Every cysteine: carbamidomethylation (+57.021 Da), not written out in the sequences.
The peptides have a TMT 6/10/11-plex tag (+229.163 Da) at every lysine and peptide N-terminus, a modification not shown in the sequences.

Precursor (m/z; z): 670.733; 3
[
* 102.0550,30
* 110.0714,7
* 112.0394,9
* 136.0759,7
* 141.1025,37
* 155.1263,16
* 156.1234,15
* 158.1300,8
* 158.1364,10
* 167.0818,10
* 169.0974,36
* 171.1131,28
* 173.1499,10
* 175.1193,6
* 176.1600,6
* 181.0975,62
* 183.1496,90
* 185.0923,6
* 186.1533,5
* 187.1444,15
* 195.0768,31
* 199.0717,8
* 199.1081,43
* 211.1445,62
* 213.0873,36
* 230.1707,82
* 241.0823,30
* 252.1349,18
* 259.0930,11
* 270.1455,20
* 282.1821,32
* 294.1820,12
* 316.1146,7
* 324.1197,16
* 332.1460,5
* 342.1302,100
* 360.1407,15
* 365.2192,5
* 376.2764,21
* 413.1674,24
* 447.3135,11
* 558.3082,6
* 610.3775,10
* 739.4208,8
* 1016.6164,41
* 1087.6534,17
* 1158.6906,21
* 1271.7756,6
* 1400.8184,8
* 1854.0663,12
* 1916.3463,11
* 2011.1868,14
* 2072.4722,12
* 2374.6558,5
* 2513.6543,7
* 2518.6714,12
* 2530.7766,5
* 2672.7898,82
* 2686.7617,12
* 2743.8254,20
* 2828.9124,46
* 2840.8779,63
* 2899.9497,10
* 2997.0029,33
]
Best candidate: TKGGVDAALEYAK
Chance of being right: 90%
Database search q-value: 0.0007
Protein: GEM-interacting protein (GMIP, Q9P107)
Location: 90-102
Taxon: Homo sapiens
Stretches of unproven order: T1-D6
Fragment ions: 102.06 is E immonium; 136.08 is Y immonium; 230.17 is intact tag; 376.28 is y1; 447.31 is y2; 610.38 is y3; 739.42 is y4; 1016.62 is b6; 1087.65 is b7; 1158.69 is b8; 1271.78 is b9; 1400.82 is b10

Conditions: The sample was sourced from Homo sapiens. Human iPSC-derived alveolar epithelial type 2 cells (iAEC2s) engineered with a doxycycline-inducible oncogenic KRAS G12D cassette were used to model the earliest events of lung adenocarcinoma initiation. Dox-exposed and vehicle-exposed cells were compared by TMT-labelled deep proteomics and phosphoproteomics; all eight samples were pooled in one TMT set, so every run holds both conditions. The sample: strain: iPSC line with NKX2-1 GFP and SFTPC tdTomato reporters; material: iPSC-derived alveolar epithelial type 2 cells; genotype: doxycycline-inducible KRAS G12D in AAVS1; extract: whole proteome; tmt mix: doxycycline vs vehicle. Digestion was done with trypsin. Analysis was carried out on Q Exactive HF-X. Note that fragments of known charge are reported as if singly charged.